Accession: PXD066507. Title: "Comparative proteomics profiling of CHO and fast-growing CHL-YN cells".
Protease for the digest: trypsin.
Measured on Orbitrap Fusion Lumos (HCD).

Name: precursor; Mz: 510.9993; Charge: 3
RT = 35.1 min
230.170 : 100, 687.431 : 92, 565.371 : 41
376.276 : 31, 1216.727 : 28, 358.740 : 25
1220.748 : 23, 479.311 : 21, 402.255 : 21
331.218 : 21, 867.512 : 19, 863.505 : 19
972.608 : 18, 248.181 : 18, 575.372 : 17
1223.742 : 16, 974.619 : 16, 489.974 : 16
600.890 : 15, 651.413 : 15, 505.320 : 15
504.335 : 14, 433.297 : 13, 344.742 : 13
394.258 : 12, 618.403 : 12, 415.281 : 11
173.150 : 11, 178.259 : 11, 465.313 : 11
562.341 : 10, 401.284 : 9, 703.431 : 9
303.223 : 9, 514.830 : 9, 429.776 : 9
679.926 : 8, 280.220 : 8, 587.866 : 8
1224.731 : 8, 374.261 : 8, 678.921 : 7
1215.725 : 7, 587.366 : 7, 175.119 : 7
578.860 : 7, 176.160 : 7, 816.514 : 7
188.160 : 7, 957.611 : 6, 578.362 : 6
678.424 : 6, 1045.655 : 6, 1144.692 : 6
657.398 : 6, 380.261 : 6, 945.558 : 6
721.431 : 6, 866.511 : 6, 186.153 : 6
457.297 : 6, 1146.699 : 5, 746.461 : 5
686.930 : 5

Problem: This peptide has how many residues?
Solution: The peptide has 8 residues.

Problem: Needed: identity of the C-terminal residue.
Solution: Residue: lysine (K).

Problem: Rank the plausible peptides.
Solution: (tmt)-TAPGK(tmt)IEK(tmt) - 99%

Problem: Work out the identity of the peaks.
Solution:
230.170: whole tag
303.223: a1
331.218: b1
374.261: a2
376.276: y1
402.255: b2
457.297: b5^2
505.320: y2
565.371: y6^2
578.362: b7^2
578.860: b7^2 M+1
600.890: y7^2
618.403: y3

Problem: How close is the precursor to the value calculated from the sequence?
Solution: The expected m/z is 510.9989, making the error +0.7 ppm.

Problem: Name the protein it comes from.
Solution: A-kinase anchor protein 2 isoform X6 (Palm2akap2, A0A9J7FIZ3), residues 1205 to 1212; the same sequence is also encoded elsewhere (other genes: 1).

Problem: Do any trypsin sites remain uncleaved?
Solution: 1 missed: after K5.

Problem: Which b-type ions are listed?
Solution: b1, b2, b5 and b7.